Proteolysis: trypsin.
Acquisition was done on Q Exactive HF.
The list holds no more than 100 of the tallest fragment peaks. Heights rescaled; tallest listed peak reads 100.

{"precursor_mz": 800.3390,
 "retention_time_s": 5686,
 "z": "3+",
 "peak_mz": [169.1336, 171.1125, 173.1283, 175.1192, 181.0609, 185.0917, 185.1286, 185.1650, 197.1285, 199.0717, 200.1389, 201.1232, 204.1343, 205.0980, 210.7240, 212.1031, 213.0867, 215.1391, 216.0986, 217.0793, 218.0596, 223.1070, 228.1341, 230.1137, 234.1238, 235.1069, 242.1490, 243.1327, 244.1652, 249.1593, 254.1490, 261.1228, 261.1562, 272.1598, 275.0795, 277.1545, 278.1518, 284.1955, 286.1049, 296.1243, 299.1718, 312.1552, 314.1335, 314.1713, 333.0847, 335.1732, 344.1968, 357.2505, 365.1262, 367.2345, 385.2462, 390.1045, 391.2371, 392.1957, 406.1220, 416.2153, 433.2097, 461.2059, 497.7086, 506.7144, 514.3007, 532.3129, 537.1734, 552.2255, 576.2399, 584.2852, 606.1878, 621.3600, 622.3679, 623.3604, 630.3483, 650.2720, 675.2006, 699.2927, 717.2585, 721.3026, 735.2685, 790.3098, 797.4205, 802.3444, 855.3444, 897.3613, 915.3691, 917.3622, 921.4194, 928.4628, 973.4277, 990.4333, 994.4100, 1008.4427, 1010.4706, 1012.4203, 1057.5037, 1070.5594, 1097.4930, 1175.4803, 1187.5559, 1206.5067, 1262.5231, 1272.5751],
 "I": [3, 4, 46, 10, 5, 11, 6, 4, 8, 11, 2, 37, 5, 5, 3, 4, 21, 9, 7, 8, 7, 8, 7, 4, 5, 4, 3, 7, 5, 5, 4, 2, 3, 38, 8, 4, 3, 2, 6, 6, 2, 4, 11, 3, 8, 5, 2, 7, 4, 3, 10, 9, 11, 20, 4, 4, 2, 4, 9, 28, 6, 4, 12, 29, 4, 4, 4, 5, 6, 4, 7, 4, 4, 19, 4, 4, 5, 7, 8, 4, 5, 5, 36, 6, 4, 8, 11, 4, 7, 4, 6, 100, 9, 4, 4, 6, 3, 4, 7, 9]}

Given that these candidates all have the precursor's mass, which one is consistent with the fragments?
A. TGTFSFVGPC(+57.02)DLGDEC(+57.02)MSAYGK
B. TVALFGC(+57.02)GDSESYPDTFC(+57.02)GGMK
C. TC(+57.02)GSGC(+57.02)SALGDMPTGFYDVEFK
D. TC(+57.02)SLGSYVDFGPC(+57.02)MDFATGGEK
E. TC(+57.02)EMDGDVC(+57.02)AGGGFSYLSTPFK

Answer: B, TVALFGC(+57.02)GDSESYPDTFC(+57.02)GGMK. Matched fragment ions of the b and y series: 1 for A, 16 for B, 0 for C, 1 for D and 1 for E.

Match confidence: 0.99
Identified fragments: 278.15 -> y2 | 335.17 -> y3 | 392.20 -> y4 | 552.23 -> y5 | 699.29 -> y6 | 915.37 -> y8 | 1012.42 -> y9 | 506.71 -> y9(2+) | 1175.48 -> y10 | 1262.52 -> y11 | 201.12 -> b2 | 272.16 -> b3 | 385.25 -> b4 | 532.31 -> b5 | 921.42 -> b9 | 1008.44 -> b10 | 261.12 -> y2-NH3 | 897.36 -> y8-H2O | 994.41 -> y9-H2O | 497.71 -> y9-H2O(2+) | 254.15 -> b3-H2O | 367.23 -> b4-H2O | 514.30 -> b5-H2O | 990.43 -> b10-H2O | 1206.51 -> b12-H2O | 173.13 -> a2 | 244.17 -> a3 | 357.25 -> a4 | 171.11 -> internal-VA | 185.09 -> internal-PD-CO | 185.13 -> internal-AL | 199.07 -> internal-SE-H2O | 205.10 -> internal-FG | 213.09 -> internal-PD | 217.08 -> internal-SE | 218.06 -> internal-GC(+57.02) | 275.08 -> internal-GC(+57.02)G | 284.20 -> internal-VAL | 296.12 -> internal-PDT-H2O | 314.13 -> internal-PDT | 333.08 -> internal-C(+57.02)GD | 365.13 -> internal-FGC(+57.02) | 390.10 -> internal-GC(+57.02)GD | 406.12 -> internal-C(+57.02)GGM | 461.21 -> internal-PDTF